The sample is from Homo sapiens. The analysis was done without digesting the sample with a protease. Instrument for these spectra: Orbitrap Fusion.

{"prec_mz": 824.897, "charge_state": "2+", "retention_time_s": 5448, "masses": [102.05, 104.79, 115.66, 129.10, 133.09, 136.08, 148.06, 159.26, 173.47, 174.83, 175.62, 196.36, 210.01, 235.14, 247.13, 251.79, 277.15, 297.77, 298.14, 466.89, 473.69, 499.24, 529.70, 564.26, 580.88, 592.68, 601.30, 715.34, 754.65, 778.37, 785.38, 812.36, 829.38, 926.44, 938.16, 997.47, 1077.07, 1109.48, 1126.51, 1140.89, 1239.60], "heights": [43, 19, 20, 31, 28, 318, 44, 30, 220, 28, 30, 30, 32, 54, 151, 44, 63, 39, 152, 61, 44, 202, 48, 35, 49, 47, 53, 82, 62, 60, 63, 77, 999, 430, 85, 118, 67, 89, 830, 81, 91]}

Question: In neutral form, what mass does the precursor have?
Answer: Computed: 1647.779 Da. Method: (m/z − 1.00728) × 2.

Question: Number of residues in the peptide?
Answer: Residue count: 14.

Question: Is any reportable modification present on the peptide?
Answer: No.

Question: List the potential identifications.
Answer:
  NPLQFDNPAELYVE [99%]

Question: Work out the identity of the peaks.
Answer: imm. E = 102.05, imm. Y = 136.08, y(1) = 148.06, y(2) = 247.13, internal LY = 277.15, internal PAE = 298.14, internal PLQFD = 601.30, b(6) = 715.34, b(7)-NH3 = 812.36, b(7) = 829.38, b(8) = 926.44, b(9) = 997.47, b(10)-NH3 = 1109.48, b(10) = 1126.51, b(11) = 1239.60

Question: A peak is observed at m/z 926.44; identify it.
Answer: m/z 926.44 is due to b(8), that is, the first 8 residues (NPLQFDNP), charge 1+.

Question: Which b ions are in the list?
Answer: b6, b7, b8, b9, b10 and b11.

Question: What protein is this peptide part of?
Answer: NHL repeat-containing protein 3 (NHLRC3, Q5JS37), residues 159 to 172.